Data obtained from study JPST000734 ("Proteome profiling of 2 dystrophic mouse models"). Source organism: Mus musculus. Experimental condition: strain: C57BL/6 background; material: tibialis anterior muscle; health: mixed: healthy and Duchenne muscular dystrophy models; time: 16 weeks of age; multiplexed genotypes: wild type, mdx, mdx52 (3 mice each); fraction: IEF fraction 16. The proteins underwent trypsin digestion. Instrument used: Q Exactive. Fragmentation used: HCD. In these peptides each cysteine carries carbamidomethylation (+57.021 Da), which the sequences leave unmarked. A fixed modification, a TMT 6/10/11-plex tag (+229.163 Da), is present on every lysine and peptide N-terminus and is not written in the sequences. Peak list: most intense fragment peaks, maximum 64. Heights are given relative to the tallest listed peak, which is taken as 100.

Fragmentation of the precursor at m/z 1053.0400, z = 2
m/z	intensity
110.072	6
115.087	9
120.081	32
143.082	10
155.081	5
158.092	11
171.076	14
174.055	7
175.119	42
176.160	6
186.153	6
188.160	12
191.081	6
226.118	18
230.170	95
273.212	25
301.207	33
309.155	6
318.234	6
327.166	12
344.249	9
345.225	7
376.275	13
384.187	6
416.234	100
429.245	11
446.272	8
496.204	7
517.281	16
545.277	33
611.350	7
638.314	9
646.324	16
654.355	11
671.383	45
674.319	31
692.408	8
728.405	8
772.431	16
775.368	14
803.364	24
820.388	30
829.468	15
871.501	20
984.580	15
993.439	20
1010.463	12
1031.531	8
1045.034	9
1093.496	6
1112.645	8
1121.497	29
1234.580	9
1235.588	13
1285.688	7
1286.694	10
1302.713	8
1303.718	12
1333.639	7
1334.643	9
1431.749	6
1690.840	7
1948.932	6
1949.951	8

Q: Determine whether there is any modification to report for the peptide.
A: Yes, the peptide bears oxidation to kynurenine on W6.

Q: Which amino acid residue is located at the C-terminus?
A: Arginine, i.e. R.

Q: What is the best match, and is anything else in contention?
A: {"ADEEEW[Trp->Kynurenin]QIVTPQTGLR": 0.90}

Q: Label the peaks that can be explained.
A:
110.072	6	n/a
115.087	9	n/a
120.081	32	n/a
143.082	10	n/a
155.081	5	n/a
158.092	11	y_1-NH3
171.076	14	n/a
174.055	7	n/a
175.119	42	y_1
176.160	6	n/a
186.153	6	n/a
188.160	12	n/a
191.081	6	n/a
226.118	18	int PQ
230.170	95	tag ion
273.212	25	a_1
301.207	33	b_1
309.155	6	int TPQ-H2O
318.234	6	n/a
327.166	12	int TPQ
344.249	9	n/a
345.225	7	y_3
376.275	13	n/a
384.187	6	int PQTG
416.234	100	b_2
429.245	11	y_4-NH3
446.272	8	y_4
496.204	7	n/a
517.281	16	a_3
545.277	33	b_3
611.350	7	n/a
638.314	9	n/a
646.324	16	a_4
654.355	11	y_6-NH3
671.383	45	y_6
674.319	31	b_4
692.408	8	n/a
728.405	8	n/a
772.431	16	y_7
775.368	14	a_5
803.364	24	b_5
820.388	30	n/a
829.468	15	n/a
871.501	20	y_8
984.580	15	y_9
993.439	20	b_6
1010.463	12	n/a
1031.531	8	n/a
1045.034	9	n/a
1093.496	6	a_7
1112.645	8	y_10
1121.497	29	b_7
1234.580	9	b_8
1235.588	13	b_8 13C
1285.688	7	y_11-NH3
1286.694	10	y_11-NH3 13C
1302.713	8	y_11
1303.718	12	n/a
1333.639	7	b_9
1334.643	9	b_9 13C
1431.749	6	y_12
1690.840	7	n/a
1948.932	6	n/a
1949.951	8	n/a

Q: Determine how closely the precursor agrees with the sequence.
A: Calculated m/z 1053.0393 implies an error of +0.7 ppm.

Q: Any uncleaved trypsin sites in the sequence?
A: No missed sites.

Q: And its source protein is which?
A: Titin (Ttn, A2ASS6), residues 25750 to 25765.